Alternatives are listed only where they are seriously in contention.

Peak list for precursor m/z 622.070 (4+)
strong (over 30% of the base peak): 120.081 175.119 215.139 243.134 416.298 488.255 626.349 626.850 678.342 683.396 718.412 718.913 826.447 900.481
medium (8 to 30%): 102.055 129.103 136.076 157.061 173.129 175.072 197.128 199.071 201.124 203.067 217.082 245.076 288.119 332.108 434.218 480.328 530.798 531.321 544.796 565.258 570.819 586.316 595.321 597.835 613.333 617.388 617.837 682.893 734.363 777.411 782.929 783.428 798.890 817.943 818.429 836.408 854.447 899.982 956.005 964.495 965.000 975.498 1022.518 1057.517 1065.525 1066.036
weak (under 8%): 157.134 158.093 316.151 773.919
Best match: LEISDEFSEAIGALRGHEDKIR
P(correct): 0.99
Modified residues: none | Elemental formula: C107H173N31O37 | Calculated monoisotopic mass: 2484.2609 Da | Explained intensity: 70%
Fragment ions:
* 102.055 = imm E
* 120.081 = imm F
* 158.093 = y1-17
* 173.129 = int IS-28
* 175.072 = int SD-28
* 175.119 = y1
* 199.071 = int SE-18
* 201.124 = int IS
* 203.067 = int SD
* 215.139 = a2
* 217.082 = int SE
* 243.134 = b2
* 245.076 = int DE
* 288.119 = int SEA
* 316.151 = int ISD
* 332.108 = int SDE
* 416.298 = y3
* 531.321 = y4
* 597.835 = y10^2+
* 617.837 = y11-17^2+
* 626.349 = y11^2+
* 626.850 = y11^2+ isotope
* 682.893 = y12^2+
* 683.396 = y12^2+ isotope
* 718.412 = y13^2+
* 718.913 = y13^2+ isotope
* 773.919 = y14-18^2+
* 782.929 = y14^2+
* 783.428 = y14^2+ isotope
* 817.943 = y15-17^2+
* 826.447 = y15^2+
* 836.408 = b16-17^2+
* 854.447 = y7
* 899.982 = y16^2+
* 900.481 = y16^2+ isotope
* 964.495 = y17^2+
* 965.000 = y17^2+ isotope
* 1065.525 = y19^2+

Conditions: The sample was obtained from Homo sapiens. Recorded for this sample: material: primary fibroblasts; treatment: untreated control; extract: cytoplasmic fraction; method: LC-MS/MS data-dependent, Q Exactive, label-free. Digest: trypsin. Tandem mass spectra were obtained by HCD.